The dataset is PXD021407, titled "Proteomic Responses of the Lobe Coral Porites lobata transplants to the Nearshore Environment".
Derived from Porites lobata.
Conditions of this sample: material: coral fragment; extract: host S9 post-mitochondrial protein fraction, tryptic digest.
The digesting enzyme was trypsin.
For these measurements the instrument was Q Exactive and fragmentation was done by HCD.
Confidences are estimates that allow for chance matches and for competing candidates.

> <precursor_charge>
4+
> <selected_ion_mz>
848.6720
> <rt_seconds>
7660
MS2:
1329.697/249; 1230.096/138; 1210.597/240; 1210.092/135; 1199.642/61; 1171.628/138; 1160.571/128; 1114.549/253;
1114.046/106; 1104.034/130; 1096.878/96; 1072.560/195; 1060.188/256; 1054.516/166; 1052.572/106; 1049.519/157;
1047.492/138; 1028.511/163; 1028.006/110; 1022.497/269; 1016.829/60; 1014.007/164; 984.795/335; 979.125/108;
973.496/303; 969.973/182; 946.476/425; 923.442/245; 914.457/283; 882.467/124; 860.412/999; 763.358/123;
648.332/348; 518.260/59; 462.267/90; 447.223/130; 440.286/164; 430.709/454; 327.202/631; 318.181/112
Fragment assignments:
ion	m/z
y4	462.27
y6 +GE	648.33
y7 +D	763.36
y8 +P	860.41
y8 2+	430.71
y9 +L	973.50
y10 +V	1072.56
y11 +V	1171.63
y13 +GT	1329.70
y18 2+	946.48
y19 2+ +Y	1028.01
y27 3+	984.80
y28 3+ +I	1022.50
y29 3+ +I	1060.19
b3 +NVI	327.20
b4 +I	440.29
b21 2+	1160.57
b22 2+ +V	1210.09
y19 2+ iso1	1028.51
b22 2+ iso1	1210.60
Putative IDs:
  NVIIWGNHSSTQYPDVNHGTVVLPDGESSIR | 90%
Mods: none
Formula: C148H227N43O49
Theoretical neutral mass: 3390.6593 Da
Precursor error: -0.1 ppm
Intensity explained: 67%
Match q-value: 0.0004
From protein: Malate dehydrogenase (PLOB_00045554, A0ABN8N0D7)
Residues: 135-165
Protein's organism: Porites lobata